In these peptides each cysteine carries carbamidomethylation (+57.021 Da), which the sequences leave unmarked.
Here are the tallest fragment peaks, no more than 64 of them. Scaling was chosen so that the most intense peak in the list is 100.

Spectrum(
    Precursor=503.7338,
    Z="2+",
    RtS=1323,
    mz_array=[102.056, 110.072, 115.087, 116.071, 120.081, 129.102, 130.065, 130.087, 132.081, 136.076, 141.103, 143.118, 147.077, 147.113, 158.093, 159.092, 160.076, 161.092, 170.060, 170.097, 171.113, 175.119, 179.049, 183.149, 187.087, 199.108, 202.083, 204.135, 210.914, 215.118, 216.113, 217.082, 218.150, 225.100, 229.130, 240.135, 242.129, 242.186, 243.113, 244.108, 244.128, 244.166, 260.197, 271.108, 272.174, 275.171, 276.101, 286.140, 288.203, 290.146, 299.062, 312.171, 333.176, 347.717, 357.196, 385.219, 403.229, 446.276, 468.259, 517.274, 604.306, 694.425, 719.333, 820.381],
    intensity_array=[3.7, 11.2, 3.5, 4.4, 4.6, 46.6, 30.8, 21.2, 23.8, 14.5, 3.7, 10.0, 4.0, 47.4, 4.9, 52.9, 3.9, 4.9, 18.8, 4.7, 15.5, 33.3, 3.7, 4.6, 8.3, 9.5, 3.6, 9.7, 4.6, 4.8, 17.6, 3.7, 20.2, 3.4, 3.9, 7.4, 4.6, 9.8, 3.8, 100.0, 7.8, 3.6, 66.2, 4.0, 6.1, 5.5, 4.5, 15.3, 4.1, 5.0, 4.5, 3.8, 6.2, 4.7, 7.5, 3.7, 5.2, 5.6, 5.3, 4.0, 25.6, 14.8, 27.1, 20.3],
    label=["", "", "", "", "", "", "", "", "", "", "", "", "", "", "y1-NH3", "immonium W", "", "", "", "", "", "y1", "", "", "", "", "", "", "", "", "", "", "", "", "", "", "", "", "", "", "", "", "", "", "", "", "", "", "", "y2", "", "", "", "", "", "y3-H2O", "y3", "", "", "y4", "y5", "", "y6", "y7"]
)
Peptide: WTDSNLDR
How sure: near certain, 99%
Mods: none
Molecular formula: C42H63N13O16
Calculated mass: 1005.4516 Da
Precursor mass error: +1.5 ppm
Matched intensity: 21%
Cleavages seen: 7 of 7
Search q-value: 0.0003
Source protein: Nidogen-1 (NID1, P14543)
Precursor neutral mass: 1005.453 Da
Cleavage: one end was not made by the enzyme

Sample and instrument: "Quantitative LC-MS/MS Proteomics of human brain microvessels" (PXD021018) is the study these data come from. In terms of species, the sample is from Homo sapiens. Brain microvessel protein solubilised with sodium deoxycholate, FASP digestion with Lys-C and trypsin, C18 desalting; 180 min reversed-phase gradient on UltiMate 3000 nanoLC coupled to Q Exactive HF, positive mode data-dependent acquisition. Sample conditions: material: brain microvessels; extract: tryptic peptides (FASP). Peptides were generated by digestion with trypsin. The spectra come from Q Exactive HF, and fragmentation was by HCD.